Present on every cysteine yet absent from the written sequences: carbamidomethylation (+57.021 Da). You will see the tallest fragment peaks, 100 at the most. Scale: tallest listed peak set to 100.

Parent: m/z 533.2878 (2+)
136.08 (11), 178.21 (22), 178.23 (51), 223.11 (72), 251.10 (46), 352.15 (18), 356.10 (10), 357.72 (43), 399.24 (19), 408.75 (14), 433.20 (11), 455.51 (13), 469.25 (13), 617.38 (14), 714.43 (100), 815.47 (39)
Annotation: 136.08 imm. Y, 223.11 a2, 251.10 b2, 352.15 b3, 357.72 y5++, 399.24 y6-H2O++, 617.38 y4, 714.43 y5, 815.47 y6
First choice: SYTPSK[+114.0429]IR
Posterior probability: 90%
Chemical formula: C46H76N14O15 | Calculated mass: 1064.5615 Da | Precursor error: -0.4 ppm | Bonds covered: 3 of 7 | Taxon: Homo sapiens

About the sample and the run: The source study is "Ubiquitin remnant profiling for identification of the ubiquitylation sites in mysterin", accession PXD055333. Organism: Homo sapiens. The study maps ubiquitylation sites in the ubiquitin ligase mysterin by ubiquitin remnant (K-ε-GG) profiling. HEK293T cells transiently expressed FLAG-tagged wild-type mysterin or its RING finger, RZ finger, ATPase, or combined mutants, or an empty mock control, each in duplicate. Recorded for this sample: strain: HEK293T; material: cells; genotype: mysterin RZ finger mutant (H4509A) overexpression; extract: K-ε-GG ubiquitin remnant peptide enrichment. Proteolysis: trypsin. Mass spectrometer: Orbitrap Fusion Lumos. Fragmentation method: HCD.